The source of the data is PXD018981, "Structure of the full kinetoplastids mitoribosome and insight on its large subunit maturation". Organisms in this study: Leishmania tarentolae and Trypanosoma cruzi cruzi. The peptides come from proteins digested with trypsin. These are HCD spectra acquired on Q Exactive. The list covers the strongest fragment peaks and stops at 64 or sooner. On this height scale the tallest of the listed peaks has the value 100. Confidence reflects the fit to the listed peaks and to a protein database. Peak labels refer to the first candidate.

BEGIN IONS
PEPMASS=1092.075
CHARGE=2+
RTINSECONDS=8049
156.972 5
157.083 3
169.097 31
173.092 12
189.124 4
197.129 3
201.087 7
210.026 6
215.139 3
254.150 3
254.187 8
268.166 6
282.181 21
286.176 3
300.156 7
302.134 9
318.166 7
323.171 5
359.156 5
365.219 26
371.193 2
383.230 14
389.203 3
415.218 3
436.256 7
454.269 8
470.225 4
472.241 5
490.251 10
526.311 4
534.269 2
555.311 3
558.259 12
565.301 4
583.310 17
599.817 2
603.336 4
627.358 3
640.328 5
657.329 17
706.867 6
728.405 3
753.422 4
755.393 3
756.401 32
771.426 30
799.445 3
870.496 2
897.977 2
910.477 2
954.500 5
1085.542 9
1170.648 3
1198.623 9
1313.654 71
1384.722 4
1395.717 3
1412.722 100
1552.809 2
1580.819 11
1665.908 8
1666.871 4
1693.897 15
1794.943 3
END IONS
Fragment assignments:
mz,ion
189.124,y2 +GI
318.166,y3 +E
389.203,y4 +A
490.251,y5 +T
603.336,y6 +I
771.426,y8 +PA
870.496,y9 +V
526.311,b5
627.358,b6 +T
756.401,b7 +E
954.500,b9 +PT
1085.542,b10 +M
1198.623,b11 +L
599.817,b11++
1313.654,b12 +D
657.329,b12++
1412.722,b13 +V
706.867,b13++
755.393,b14++ +P
1580.819,b15 +A
1693.897,b16 +I
1794.943,b17 +T
897.977,b17++
300.156,y3-H2O
371.193,y4-H2O
472.241,y5-H2O
753.422,y8-H2O
534.269,b10-H2O++
728.405,a7
1384.722,a13
1552.809,a15
1665.908,a16
169.097,internal PA
173.092,internal TA
197.129,internal VP
201.087,internal AE
215.139,internal IT
268.166,internal VPA
282.181,internal PAI
286.176,internal AIT
302.134,internal TAE
359.156,internal QTE
383.230,internal PAIT
415.218,internal ITAE
454.269,internal PAITA
558.259,internal PTMLD
583.310,internal PAITAE
Peptide matches:
* RAGLQTEPTMLDVPAITAEGI (prob. 99%)
Mods: none
Molecular formula: C94H159N25O32S
Explained intensity: 85%
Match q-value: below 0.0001
Source protein: Ribosomal protein L22p/L17e (LtaPh_2208300, A0A640KFR6)
Protein positions: 259-279
Species: Leishmania tarentolae